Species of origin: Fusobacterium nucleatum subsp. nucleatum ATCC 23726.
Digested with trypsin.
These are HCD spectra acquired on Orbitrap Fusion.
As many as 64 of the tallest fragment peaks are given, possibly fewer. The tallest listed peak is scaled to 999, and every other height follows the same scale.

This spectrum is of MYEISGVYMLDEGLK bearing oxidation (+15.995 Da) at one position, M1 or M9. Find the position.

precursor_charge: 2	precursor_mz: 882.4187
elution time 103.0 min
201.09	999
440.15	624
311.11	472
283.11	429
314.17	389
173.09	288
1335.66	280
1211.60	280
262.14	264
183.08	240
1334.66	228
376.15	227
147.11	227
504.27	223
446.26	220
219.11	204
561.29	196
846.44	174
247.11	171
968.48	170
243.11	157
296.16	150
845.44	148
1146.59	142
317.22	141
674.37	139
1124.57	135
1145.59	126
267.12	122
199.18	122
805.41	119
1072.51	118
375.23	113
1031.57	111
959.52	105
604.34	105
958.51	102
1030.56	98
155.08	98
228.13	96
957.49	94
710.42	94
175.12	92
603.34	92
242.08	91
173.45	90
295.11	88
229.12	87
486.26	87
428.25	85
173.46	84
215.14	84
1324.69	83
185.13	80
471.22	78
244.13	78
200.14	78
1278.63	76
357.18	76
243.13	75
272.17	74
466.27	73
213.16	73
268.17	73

The modified residue is M1: M(ox)YEISGVYMLDEGLK. On the basis of b2 at 311.11, b3 at 440.15 and y11 at 1211.60, the site that fits is M1, not M9.

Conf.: 99%
Fragment ions: 147.11 y1; 317.22 y3; 446.26 y4; 561.29 y5; 674.37 y6; 805.41 y7; 968.48 y8; 1124.57 y10; 1211.60 y11; 1324.69 y12; 311.11 b2; 440.15 b3; 428.25 y4-H2O; 247.11 b2-CH4SO; 376.15 b3-CH4SO; 283.11 a2; 244.13 SGV internal